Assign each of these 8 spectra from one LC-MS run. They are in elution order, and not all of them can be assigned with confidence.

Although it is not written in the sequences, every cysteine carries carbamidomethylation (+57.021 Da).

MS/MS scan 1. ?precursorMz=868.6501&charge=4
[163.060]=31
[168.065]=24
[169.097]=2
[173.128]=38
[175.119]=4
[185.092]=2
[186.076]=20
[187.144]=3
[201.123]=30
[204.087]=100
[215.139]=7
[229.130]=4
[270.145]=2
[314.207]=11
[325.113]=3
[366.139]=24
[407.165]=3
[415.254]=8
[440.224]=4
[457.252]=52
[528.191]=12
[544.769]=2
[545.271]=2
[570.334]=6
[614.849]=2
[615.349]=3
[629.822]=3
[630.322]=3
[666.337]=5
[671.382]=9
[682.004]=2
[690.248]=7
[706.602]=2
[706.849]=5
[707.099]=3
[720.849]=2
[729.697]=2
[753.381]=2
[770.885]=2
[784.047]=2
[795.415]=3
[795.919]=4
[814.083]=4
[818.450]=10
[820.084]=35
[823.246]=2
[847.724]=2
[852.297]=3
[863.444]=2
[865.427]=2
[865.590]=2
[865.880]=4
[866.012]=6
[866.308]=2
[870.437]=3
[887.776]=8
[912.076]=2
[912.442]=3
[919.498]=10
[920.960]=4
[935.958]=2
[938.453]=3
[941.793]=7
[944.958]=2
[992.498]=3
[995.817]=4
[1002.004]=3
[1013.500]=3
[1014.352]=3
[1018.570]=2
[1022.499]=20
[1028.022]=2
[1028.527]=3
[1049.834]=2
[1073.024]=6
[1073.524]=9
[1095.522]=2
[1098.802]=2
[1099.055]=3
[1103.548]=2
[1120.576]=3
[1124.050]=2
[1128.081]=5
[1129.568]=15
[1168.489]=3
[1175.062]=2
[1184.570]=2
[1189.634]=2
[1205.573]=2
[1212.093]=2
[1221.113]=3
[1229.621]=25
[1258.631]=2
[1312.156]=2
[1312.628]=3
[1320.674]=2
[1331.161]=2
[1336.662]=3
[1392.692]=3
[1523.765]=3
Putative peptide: TVLTPATNHMGN(HexNAc2Hex5)VTFTIPANR (very likely)
Marked peaks: 204.087 HexNAc, 457.252 y4+, 173.128 a2+, 820.084 Y1+++, 201.123 b2+, 1229.621 Y1++, 168.065 HexNAc-2H2O, 366.139 HexHexNAc, 186.076 HexNAc-H2O, 528.191 Hex2HexNAc, 314.207 b3+, 818.450 y7+, 919.498 y8+, 671.382 y6+, 415.254 b4+, 887.776 Y2+++, 941.793 Y3+++, 215.139 int. LT, 570.334 y5+, 706.849 Y3++++ isotope, 1128.081 Y0++, 175.119 y1+, 440.224 y4-NH3+, 229.130 y4++, 920.960 y17++, 995.817 Y4+++, 187.144 int. LT-CO, 707.099 Y3++++ 2nd isotope, 912.442 y17-NH3++, 1028.527 y19++ isotope, 1336.662 b13+, 1331.161 Y2++, 1049.834 Y5+++, 1189.634 y11+, 270.145 int. TPA, 169.097 int. PA, 1320.674 y12+, 706.602 Y3++++, 720.849 y13-NH3++, 1028.022 y19++, 1018.570 y9+

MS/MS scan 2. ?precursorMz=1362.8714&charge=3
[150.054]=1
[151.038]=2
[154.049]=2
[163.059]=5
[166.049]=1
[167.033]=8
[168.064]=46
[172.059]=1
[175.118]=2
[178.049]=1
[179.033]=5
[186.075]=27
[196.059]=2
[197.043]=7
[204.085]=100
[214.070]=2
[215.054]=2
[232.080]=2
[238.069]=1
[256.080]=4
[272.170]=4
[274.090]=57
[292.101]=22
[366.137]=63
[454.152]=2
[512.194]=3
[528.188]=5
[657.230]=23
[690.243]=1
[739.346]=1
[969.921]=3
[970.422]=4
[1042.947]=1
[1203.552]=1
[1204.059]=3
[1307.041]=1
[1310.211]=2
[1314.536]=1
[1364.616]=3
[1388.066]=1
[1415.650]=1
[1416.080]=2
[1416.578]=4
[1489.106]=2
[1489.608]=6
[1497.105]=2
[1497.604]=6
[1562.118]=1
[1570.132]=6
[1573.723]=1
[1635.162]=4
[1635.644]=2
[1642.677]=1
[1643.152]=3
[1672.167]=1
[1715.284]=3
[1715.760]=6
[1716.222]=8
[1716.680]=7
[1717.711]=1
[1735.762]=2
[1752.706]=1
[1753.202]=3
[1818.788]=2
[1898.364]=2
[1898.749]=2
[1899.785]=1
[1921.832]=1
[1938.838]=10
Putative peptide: none found

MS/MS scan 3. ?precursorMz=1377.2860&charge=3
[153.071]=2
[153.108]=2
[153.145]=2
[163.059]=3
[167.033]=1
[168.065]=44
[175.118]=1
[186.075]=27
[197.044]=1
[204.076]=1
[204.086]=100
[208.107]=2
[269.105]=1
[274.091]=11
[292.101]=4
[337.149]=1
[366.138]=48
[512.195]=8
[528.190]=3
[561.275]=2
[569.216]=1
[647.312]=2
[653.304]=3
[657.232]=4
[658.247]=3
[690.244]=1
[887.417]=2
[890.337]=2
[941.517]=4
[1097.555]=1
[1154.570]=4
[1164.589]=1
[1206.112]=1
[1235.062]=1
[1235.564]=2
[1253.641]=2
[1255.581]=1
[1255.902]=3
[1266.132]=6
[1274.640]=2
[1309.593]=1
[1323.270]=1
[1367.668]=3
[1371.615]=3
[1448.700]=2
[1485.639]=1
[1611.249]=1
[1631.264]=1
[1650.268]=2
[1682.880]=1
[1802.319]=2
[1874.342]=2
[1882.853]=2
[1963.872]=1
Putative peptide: no confident match

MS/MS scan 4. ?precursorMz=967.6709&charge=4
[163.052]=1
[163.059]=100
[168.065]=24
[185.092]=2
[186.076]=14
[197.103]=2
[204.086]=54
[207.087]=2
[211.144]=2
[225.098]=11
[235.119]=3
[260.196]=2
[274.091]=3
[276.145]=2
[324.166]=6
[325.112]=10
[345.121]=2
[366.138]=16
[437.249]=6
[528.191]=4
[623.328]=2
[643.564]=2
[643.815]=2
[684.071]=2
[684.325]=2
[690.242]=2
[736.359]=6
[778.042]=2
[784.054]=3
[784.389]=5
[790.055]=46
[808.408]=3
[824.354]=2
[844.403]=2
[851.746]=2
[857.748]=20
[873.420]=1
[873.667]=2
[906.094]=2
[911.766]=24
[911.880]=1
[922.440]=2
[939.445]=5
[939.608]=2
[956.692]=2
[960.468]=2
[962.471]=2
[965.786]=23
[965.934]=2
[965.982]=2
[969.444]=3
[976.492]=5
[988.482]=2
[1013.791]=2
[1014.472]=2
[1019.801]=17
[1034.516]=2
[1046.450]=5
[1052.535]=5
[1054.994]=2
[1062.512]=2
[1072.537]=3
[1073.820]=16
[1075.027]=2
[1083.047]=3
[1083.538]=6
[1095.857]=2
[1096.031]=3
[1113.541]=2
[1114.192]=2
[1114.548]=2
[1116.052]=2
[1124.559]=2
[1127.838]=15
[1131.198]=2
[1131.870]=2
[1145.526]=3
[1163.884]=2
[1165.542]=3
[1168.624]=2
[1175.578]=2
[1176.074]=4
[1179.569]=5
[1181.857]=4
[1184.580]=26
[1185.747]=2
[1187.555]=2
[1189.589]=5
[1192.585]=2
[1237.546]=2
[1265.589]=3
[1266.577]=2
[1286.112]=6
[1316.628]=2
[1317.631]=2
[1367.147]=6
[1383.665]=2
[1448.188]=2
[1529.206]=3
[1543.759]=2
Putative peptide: HSVLWNAMIHPLCN(HexNAc2Hex8)MTLK (very likely)
Marked peaks: 204.086 HexNAc, 790.055 Y1+++, 1184.580 Y1++, 911.766 Y3+++, 168.065 HexNAc-2H2O, 965.786 Y4+++, 857.748 Y2+++, 1019.801 Y5+++, 366.138 HexHexNAc, 186.076 HexNAc-H2O, 225.098 b2+, 1367.147 Y3++, 437.249 b4+, 1286.112 Y2++, 324.166 b3+, 976.492 y8+, 1189.589 b10+, 939.445 b8+, 1052.535 b9+, 528.191 Hex2HexNAc, 808.408 b7+, 1083.047 Y0++, 235.119 int. HP, 1529.206 Y5++, 211.144 int. PL, 197.103 a2+, 684.071 Y3++++, 684.325 Y3++++ isotope, 1034.516 b9-H2O+, 643.815 Y2++++ isotope, 623.328 b5+, 643.564 Y2++++, 260.196 y2+, 207.087 b2-H2O+, 1114.548 y9+ isotope, 1113.541 y9+

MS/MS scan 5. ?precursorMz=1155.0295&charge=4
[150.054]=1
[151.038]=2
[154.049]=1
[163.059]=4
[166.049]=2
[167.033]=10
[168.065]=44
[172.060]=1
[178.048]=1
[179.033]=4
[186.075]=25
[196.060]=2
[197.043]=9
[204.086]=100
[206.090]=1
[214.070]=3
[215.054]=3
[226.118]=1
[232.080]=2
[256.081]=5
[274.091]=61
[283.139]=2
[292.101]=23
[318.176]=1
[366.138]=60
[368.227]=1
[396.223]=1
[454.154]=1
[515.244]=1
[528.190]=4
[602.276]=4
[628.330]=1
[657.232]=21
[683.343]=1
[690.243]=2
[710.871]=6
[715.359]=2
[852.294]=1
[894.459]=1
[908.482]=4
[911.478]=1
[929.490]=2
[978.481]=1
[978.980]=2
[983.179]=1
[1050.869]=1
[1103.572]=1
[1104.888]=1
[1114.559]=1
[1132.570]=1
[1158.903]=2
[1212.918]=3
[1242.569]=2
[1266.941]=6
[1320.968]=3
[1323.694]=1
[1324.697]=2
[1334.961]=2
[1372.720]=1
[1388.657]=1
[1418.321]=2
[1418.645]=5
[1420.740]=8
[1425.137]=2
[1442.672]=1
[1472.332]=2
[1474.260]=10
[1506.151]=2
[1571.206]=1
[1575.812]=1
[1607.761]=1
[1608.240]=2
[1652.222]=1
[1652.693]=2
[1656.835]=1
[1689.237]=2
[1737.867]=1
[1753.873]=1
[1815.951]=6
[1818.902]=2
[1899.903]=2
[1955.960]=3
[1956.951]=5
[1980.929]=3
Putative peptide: IADTN(HexNAc3Hex6NeuAc1)ITSIPQGLPPSLTELHLDGNK (very likely)
Marked peaks: 204.086 HexNAc, 274.091 NeuAc-H2O, 366.138 HexHexNAc, 168.065 HexNAc-2H2O, 186.075 HexNAc-H2O, 292.101 NeuAc, 657.232 HexHexNAcNeuAc, 1474.260 Y1++, 1420.740 y13+, 1815.951 y17+, 710.871 y13++, 528.190 Hex2HexNAc, 908.482 y17++, 1212.918 Y5+++, 1158.903 Y4+++, 1324.697 b13+, 283.139 int. PQG, 929.490 b9+, 1575.812 Y2++, 911.478 b9-H2O+, 1656.835 Y3++, 1104.888 Y3+++, 1323.694 y12+, 226.118 int. PQ, 983.179 Y1+++, 1372.720 Y0++, 396.223 int. IPQG, 1737.867 Y4++, 1050.869 Y2+++, 318.176 y3+, 683.343 y6+, 628.330 b6+, 515.244 b5+

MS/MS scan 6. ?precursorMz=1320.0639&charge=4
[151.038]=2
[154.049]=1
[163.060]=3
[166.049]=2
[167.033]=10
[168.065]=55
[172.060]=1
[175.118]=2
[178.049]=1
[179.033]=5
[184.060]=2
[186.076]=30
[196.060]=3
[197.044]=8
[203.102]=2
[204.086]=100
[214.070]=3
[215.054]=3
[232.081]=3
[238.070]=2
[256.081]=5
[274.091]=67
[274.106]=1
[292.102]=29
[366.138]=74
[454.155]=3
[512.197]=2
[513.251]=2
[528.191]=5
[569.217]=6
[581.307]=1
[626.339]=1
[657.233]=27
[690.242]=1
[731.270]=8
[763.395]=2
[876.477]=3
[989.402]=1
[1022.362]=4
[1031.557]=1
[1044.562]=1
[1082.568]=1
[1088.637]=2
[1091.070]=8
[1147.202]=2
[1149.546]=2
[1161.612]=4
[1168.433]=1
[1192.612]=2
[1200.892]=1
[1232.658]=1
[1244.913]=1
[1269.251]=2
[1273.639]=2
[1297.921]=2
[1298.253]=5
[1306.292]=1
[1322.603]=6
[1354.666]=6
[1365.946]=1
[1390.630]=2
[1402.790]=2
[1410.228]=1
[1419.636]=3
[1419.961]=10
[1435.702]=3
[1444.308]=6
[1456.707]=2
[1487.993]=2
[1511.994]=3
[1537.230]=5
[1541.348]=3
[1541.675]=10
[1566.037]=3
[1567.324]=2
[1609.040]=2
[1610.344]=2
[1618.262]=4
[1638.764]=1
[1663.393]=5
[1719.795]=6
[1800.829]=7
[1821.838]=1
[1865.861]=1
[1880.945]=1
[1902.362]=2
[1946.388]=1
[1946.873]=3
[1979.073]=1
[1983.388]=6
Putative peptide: NSFN(HexNAc5Hex6Fuc1NeuAc4)ISNLLVLHLSHNR as its M+1 isotope (very likely)
Marked peaks: 204.086 HexNAc, 366.138 HexHexNAc, 274.091 NeuAc-H2O, 168.065 HexNAc-2H2O, 186.076 HexNAc-H2O, 292.102 NeuAc, 657.233 HexHexNAcNeuAc, 1091.070 Y1++, 1354.666 Y4++, 528.191 Hex2HexNAc, 1435.702 Y5++, 876.477 y7+, 1192.612 Y2++, 513.251 y4+, 763.395 y6+, 512.197 HexHexNAcFuc, 175.118 y1+, 1088.637 y9+, 1273.639 Y3++, 1402.790 y12+, 626.339 y5+

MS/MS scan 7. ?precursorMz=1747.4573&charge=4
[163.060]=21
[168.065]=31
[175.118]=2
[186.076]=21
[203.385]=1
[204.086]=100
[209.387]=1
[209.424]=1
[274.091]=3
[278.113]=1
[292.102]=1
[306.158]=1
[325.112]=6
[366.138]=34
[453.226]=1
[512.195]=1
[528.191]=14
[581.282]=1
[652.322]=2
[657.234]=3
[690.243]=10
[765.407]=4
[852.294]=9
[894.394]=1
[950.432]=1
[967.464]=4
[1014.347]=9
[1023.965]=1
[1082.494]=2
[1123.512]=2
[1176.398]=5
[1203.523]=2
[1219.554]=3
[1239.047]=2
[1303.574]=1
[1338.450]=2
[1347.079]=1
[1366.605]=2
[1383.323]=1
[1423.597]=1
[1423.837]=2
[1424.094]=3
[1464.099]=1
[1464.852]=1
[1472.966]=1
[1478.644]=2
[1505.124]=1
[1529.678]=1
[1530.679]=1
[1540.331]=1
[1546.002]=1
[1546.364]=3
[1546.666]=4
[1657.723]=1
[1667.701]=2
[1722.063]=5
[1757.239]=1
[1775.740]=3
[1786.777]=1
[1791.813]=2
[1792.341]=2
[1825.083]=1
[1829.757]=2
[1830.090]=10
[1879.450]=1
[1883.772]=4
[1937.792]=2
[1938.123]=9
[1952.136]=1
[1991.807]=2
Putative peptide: no reliable match

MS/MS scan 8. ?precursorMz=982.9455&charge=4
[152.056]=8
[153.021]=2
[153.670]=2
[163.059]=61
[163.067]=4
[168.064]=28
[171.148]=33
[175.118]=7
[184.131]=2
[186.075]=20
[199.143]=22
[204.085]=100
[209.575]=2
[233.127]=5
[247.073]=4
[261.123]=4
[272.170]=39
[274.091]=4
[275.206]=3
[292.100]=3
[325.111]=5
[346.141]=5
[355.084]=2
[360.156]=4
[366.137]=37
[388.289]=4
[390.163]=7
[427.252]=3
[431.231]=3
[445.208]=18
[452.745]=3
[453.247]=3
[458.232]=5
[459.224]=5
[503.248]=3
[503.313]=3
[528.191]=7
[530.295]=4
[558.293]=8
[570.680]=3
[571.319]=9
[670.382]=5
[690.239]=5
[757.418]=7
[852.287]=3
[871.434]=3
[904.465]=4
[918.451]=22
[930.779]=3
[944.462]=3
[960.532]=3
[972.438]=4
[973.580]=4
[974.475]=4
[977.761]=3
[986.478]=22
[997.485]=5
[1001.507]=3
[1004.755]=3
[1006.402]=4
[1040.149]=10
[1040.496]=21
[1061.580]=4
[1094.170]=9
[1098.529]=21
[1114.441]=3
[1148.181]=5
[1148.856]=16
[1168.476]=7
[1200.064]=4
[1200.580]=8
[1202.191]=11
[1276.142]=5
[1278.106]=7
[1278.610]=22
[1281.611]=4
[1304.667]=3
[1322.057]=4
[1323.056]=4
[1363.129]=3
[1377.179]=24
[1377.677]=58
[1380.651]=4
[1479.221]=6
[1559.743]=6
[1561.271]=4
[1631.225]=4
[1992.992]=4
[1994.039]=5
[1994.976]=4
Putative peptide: VVMDIPYELWNETSAEVADLKK carrying about 1378 Da of N-glycan of unsettled composition (very likely)
Marked peaks: 204.085 HexNAc, 1377.677 Y1++ isotope, 366.137 HexHexNAc, 171.148 a2+, 168.064 HexNAc-2H2O, 1377.179 Y1++, 199.143 b2+, 918.451 Y1+++, 186.075 HexNAc-H2O, 445.208 b4+, 1040.149 Y3+++, 1094.170 Y4+++, 558.293 b5+, 528.191 Hex2HexNAc, 390.163 int. PYE, 1559.743 Y3++, 233.127 int. PY-CO, 346.141 int. VMD, 459.224 int. VMDI, 1992.992 y17+, 247.073 int. MD, 360.156 int. MDI, 530.295 a5+, 388.289 y3+, 261.123 int. PY, 1061.580 y10+, 275.206 y2+, 960.532 y9+, 503.248 int. IPYE, 1304.667 y12+, 503.313 y4+

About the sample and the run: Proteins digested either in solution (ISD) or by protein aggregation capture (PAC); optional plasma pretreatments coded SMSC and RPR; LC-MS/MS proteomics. Enzyme used for proteolysis: trypsin. Peptide fragmentation: HCD.